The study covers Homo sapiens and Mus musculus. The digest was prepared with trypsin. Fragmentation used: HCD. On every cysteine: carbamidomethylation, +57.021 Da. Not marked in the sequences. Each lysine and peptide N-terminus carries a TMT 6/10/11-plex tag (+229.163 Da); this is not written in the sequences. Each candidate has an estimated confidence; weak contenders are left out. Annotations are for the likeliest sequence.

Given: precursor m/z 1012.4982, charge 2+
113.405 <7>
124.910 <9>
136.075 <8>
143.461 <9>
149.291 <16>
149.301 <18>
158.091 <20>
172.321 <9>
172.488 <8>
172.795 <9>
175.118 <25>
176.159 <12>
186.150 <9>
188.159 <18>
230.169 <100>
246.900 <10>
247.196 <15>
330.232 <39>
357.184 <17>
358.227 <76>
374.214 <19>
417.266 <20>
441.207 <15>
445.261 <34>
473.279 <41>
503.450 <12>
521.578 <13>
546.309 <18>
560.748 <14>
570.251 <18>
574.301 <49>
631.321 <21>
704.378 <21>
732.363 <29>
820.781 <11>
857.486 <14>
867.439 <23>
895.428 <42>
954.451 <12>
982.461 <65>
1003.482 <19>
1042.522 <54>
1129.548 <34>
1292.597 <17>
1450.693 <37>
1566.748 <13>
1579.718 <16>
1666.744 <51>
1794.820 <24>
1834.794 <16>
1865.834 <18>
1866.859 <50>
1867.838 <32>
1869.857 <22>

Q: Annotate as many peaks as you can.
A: intact tag (230.169); b1 (358.227); b7 (982.461); y10 (1042.522); y16 (1666.744); b3 (574.301); b6 (895.428); y5 (473.279); a1 (330.232); y14 (1450.693); y11 (1129.548); b2 (445.261); b5 (732.363); y1 (175.118); a6 (867.439); b4 (631.321); a2 (417.266); y1-17 (158.091); parent-18^2+ (1003.482); y4 (374.214); PSQQE internal (570.251); a3 (546.309); y12 (1292.597); y4-17 (357.184); y15 (1579.718); PSQQ internal (441.207); Imm-Y (136.075)

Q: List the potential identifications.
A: QSEGTYSPSQQEVAGAR
Estimated probability: 0.99
Runners-up: none

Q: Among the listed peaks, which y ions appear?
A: y1, y4, y5, y10, y11, y12, y14, y15 and y16.